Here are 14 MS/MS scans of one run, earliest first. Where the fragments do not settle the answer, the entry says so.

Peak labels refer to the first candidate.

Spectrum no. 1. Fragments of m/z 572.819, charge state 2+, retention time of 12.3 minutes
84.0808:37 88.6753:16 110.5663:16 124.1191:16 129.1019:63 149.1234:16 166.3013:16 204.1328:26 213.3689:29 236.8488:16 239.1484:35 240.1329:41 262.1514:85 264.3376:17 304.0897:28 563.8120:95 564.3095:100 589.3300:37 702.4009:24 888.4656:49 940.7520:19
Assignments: 84.0808: imm K-NH3, 129.1019: y1-H2O, 204.1328: y2, 239.1484: b2-H2O, 240.1329: b2-NH3, 563.8120: parent-H2O++, 564.3095: parent-NH3++, 589.3300: y6, 702.4009: y7, 888.4656: y9
First choice: QKGELTGVQGK
Assignment confidence: very likely, 90%
PTMs: none; Formula: C48H85N15O17; Matched intensity: 65%; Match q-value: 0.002; Residues the ladder does not order: Q1-K2, G3-E4, T6-Q9, G10-K11

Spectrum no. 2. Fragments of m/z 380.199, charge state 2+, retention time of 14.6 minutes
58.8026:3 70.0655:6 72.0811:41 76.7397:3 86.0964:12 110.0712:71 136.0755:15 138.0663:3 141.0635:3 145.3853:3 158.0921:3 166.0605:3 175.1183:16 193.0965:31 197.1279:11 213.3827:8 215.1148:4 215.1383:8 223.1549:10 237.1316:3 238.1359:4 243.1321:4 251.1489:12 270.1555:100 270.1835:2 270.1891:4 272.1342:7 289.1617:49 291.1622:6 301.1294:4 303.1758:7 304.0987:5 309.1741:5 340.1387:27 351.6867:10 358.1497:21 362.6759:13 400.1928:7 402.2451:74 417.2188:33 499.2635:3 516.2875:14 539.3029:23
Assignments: 86.0964: imm L/I, 110.0712: imm H, 136.0755: imm Y, 158.0921: y1-NH3, 175.1183: y1, 193.0965: a2, 215.1148: y2-NH3, 223.1549: int. HL-CO, 251.1489: int. HL, 270.1555: y5++, 272.1342: y3-NH3, 289.1617: y3, 301.1294: int. YH, 340.1387: b3-H2O, 351.6867: y6++, 358.1497: b3, 402.2451: y4, 539.3029: y5
First choice: GYHLGGR
Assignment confidence: very likely, 90%
PTMs: none; Formula: C33H50N12O9; Matched intensity: 71%; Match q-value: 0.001; Protein match: Choline dehydrogenase (SAMN05192540_1343, A0A1H4LKS4); Protein positions: 114-120; Residues the ladder does not order: none

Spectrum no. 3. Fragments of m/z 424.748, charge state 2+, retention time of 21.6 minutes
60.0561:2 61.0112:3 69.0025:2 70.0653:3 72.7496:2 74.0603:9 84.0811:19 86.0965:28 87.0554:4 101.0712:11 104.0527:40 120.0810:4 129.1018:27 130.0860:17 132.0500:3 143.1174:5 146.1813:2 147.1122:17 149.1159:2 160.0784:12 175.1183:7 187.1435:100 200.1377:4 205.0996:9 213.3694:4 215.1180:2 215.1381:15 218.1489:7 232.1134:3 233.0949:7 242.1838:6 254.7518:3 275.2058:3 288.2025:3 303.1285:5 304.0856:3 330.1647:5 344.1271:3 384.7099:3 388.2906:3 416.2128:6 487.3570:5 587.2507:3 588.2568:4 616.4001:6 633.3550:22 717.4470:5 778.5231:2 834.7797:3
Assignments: 74.0603: imm T, 84.0811: imm K-NH3, 86.0965: imm L/I, 104.0527: imm M, 129.1018: y1-H2O, 130.0860: y1-NH3, 147.1122: y1, 205.0996: a2, 233.0949: b2, 275.2058: y2, 330.1647: int. TDL, 388.2906: y3, 616.4001: y5, 717.4470: y6
First choice: MTDLLKK
Assignment confidence: very likely, 85%
PTMs: none; Formula: C37H69N9O11S; Matched intensity: 42%; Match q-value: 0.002; Residues the ladder does not order: D3-L4

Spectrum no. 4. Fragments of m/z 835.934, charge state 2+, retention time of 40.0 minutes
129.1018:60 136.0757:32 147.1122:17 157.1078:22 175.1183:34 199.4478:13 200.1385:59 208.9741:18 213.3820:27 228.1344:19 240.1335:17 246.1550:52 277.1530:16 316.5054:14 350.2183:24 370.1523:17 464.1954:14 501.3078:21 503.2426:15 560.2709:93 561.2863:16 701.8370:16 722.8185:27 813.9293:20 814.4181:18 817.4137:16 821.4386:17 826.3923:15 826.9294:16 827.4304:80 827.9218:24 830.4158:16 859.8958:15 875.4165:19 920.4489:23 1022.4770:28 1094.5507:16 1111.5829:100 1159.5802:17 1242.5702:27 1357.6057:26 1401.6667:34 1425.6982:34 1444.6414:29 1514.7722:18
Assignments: 157.1078: y1-H2O, 175.1183: y1, 200.1385: int. QV-CO, 228.1344: int. QV, 246.1550: y2, 350.2183: b3-NH3, 560.2709: y5, 826.9294: parent-H2O++, 827.4304: parent-NH3++, 1094.5507: b10-NH3, 1111.5829: b10, 1401.6667: y13, 1425.6982: b13, 1514.7722: y14
First choice: RIPGITMQVDQGEAR
Assignment confidence: likely, 75%

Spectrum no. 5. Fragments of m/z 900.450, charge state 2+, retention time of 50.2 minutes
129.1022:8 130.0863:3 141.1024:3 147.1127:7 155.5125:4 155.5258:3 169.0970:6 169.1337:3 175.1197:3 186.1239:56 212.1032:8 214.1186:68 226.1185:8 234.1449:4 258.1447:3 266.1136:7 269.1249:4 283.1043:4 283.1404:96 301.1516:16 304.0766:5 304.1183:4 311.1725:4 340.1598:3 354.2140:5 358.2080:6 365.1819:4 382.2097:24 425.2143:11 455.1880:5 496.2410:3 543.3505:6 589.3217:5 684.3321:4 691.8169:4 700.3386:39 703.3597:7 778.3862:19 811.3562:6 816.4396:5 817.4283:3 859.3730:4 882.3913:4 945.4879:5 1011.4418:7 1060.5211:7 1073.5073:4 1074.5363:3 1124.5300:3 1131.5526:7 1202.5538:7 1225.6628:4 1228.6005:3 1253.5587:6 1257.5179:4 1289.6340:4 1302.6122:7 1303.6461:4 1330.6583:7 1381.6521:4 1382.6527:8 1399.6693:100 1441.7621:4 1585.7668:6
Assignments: 129.1022: y1-H2O, 130.0863: y1-NH3, 147.1127: y1, 234.1449: y2, 496.2410: y4, 778.3862: y13++, 859.3730: y7, 1073.5073: y9, 1202.5538: y10, 1330.6583: y11
First choice: LMPQKETITFDDFSK
Assignment confidence: very likely, 90%
PTMs: none; Formula: C81H126N18O26S; Matched intensity: 10%; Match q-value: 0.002; Residues the ladder does not order: L1-M2, P3-Q4, T7-I8, T9-D11, D12-F13

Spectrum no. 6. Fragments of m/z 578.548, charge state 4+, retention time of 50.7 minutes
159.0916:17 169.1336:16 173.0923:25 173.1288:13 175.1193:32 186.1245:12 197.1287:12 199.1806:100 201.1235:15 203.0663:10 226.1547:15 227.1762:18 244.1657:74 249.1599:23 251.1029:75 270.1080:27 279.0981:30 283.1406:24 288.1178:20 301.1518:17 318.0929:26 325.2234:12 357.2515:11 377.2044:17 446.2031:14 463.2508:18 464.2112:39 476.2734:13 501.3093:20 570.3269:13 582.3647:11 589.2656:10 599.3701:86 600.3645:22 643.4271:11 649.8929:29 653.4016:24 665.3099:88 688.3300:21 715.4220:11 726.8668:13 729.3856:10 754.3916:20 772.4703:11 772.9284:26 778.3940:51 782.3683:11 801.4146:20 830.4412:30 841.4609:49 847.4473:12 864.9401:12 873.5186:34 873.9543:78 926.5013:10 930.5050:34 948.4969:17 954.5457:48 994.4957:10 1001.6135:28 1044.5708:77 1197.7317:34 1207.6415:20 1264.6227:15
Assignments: nothing assigned
First choice: no peptide assigned
Several fragments fit a peptide of similar m/z: KPVSGIAMGLISDASTGK (3+, m/z 577.98): 226.1547: b2, 325.2234: b3, 463.2508: y5, 582.3647: b6, 653.4016: b7, 665.3099: y7, 778.3940: y8, 841.4609: b9, 948.4969: y10, 954.5457: b10

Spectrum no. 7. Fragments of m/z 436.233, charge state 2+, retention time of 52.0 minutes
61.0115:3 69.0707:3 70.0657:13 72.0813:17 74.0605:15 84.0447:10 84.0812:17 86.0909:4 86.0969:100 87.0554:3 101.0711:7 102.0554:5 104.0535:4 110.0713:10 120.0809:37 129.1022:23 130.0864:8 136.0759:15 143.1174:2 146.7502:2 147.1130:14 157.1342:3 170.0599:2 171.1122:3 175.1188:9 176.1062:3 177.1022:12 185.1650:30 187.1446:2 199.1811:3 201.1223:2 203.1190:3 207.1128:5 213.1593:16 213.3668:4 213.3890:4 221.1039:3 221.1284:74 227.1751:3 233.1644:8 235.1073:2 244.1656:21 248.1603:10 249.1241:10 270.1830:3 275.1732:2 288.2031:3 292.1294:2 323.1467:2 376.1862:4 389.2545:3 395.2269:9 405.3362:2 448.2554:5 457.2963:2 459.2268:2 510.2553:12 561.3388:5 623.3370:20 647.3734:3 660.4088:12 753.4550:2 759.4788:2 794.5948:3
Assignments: 74.0605: a1, 84.0812: imm K-NH3, 86.0969: imm L/I, 120.0809: imm F, 129.1022: y1-H2O, 130.0864: y1-NH3, 147.1130: y1, 221.1284: a2, 248.1603: y2, 249.1241: b2, 376.1862: int. FID, 395.2269: y3, 459.2268: b4-H2O, 510.2553: y4, 623.3370: y5
First choice: TFIDFTK
Assignment confidence: very likely, 90%
PTMs: none; Formula: C42H62N8O12; Matched intensity: 55%; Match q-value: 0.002; Residues the ladder does not order: T1-F2

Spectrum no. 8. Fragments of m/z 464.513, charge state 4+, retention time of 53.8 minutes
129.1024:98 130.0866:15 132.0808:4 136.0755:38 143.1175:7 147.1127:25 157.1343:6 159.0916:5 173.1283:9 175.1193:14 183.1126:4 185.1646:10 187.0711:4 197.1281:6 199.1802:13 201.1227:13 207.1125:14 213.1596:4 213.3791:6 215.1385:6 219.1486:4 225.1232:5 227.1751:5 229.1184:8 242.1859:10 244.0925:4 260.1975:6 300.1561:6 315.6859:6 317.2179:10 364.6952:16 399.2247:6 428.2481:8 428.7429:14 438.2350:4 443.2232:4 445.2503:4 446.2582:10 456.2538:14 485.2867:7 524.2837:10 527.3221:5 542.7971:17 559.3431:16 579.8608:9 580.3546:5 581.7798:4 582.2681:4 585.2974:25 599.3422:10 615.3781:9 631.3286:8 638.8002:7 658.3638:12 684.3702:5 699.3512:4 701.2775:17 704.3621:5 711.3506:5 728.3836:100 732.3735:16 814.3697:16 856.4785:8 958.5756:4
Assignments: 159.0916: imm W, 175.1193: y1, 300.1561: int. ELG, 364.6952: y6++, 399.2247: int. ELGV, 428.2481: int. KELG, 428.7429: y7++, 445.2503: y4, 485.2867: y8++, 542.7971: y9++, 599.3422: y10++, 631.3286: y5, 658.3638: b6, 711.3506: y6-NH3, 728.3836: y6, 856.4785: y7
First choice: MKELGVIDIKPWGNVR
Assignment confidence: near certain, 99%
PTMs: none; Formula: C84H139N23O22S; Matched intensity: 31%; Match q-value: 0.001; Residues the ladder does not order: M1-V6, G13-V15

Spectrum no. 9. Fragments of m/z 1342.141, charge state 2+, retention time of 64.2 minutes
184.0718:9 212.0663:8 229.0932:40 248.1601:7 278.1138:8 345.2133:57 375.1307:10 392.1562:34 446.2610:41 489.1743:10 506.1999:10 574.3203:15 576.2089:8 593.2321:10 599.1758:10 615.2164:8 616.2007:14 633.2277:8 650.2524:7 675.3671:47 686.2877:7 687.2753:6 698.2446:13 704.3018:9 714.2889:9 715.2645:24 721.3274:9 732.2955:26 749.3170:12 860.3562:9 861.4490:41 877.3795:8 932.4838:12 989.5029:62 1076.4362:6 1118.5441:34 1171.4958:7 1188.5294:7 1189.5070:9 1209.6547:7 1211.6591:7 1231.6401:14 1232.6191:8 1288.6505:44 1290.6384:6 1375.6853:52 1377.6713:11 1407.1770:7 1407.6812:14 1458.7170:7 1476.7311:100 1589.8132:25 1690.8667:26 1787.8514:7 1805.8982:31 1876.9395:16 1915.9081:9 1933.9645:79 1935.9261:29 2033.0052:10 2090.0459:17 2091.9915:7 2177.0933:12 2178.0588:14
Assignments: nothing assigned
First choice: not identified

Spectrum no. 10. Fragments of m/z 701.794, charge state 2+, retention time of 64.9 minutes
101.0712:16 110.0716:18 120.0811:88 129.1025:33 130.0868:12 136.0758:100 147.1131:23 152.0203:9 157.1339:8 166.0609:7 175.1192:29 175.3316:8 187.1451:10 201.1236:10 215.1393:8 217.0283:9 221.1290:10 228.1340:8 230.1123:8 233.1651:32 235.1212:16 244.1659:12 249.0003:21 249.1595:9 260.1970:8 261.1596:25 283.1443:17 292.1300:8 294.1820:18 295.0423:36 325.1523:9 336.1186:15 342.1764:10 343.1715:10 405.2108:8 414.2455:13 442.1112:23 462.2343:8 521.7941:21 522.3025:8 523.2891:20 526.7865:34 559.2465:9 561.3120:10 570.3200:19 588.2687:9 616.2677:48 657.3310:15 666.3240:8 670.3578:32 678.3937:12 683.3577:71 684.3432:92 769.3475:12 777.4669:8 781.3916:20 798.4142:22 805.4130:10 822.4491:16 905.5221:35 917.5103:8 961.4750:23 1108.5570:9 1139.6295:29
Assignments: nothing assigned
First choice: no peptide assigned

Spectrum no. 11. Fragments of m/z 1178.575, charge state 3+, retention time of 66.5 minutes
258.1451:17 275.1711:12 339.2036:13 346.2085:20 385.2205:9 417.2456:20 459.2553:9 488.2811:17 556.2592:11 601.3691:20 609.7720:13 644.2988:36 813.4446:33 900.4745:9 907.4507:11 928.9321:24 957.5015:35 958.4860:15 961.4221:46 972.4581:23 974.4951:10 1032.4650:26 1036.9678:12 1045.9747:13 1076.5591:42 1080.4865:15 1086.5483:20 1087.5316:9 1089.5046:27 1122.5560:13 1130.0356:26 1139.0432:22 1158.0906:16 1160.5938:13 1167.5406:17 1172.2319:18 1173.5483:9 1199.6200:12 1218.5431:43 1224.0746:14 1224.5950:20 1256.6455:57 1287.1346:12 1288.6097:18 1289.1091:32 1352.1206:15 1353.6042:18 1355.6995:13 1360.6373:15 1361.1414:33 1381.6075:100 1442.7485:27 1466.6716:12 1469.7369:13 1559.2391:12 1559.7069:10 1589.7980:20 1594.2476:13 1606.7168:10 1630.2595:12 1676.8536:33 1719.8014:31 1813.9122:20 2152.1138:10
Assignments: nothing assigned
First choice: no peptide assigned

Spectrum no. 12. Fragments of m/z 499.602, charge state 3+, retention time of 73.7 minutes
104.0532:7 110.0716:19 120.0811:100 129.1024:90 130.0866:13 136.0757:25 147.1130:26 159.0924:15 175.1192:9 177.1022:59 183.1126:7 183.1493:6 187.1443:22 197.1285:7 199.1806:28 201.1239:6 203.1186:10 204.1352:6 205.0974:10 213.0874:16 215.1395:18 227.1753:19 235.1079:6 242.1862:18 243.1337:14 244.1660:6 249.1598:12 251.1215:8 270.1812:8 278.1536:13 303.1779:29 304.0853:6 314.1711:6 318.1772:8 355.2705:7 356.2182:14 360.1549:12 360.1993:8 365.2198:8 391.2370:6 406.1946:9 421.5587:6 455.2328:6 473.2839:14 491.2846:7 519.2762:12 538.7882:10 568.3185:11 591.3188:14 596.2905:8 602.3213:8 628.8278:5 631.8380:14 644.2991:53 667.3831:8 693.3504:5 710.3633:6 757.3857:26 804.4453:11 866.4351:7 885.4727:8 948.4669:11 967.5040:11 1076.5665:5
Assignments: 120.0811: imm F, 136.0757: imm Y, 159.0924: imm W, 175.1192: y1, 199.1806: a2, 227.1753: b2, 314.1711: int. EIA, 360.1993: y3, 473.2839: y4, 602.3213: y5
First choice: LIFYTAWEIANR
Assignment confidence: likely, 65%
Other possibilities: LIFYTAWELANR [long shot, 10%]
Likely co-fragmented peptide: LLEYIVPDFVHVLHNGK (4+, m/z 499.03): 147.1130: y1, 204.1352: y2, 318.1772: y3, 356.2182: b3, 455.2328: y4, 568.3185: y5, 804.4453: y7

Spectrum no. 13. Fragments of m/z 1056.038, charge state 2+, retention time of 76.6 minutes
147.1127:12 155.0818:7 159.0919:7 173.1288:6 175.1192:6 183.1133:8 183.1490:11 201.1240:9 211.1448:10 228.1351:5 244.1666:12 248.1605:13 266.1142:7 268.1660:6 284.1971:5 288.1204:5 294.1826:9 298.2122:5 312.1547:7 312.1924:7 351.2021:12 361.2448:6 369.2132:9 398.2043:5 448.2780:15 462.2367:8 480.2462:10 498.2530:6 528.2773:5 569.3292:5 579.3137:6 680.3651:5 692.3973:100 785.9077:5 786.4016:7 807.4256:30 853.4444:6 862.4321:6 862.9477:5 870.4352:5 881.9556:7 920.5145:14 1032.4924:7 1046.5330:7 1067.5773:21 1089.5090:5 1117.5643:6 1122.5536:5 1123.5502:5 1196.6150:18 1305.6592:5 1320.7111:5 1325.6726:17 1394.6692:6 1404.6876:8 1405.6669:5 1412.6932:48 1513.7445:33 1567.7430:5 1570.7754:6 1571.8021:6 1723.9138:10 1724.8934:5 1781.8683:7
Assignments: nothing assigned
First choice: unassigned

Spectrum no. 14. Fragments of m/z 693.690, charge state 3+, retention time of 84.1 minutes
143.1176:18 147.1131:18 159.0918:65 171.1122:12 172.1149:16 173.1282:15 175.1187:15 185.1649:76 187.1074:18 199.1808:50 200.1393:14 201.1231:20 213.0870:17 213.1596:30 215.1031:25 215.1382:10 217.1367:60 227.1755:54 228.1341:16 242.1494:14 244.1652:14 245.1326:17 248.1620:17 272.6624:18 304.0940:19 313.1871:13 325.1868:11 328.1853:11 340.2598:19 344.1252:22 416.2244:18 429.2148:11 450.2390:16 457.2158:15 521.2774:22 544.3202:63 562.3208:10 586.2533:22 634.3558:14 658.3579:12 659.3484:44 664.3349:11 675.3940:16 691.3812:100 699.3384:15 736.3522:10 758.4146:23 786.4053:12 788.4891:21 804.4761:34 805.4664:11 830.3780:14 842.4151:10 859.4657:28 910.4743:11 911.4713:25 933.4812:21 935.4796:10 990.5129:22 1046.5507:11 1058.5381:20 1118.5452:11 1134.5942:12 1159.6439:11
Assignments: nothing assigned
First choice: none found
Several fragments fit a peptide of similar m/z: MLPDMIEIGSWIGLAAMTK (3+, m/z 693.03): 147.1131: y1, 245.1326: b2, 248.1620: y2, 450.2390: y4, 521.2774: y5, 634.3558: y6, 691.3812: y7, 830.3780: b7, 1134.5942: y11

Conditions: Biological source: Maribacter sp. MAR_2009_72. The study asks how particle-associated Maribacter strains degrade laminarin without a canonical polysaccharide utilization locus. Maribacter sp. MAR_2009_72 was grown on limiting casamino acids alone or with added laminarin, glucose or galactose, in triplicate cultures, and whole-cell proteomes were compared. Cells pelleted, bead-beating lysis, short SDS-PAGE run, in-gel trypsin digestion, C18 desalting; EASY-nLC 1200 with self-packed C18 column, 85 min gradient, Q Exactive HF data-dependent top 15 acquisition, label-free quantification. Recorded for this sample: strain: MAR_2009_72 (DSM 29384); material: cells; medium: HaHa_100V with 0.3 g/L casamino acids; treatment: galactose; dose: 2 g/L; time: harvest at OD600 0.25. For digestion, trypsin was used. Instrument: Q Exactive HF (fragmentation by HCD).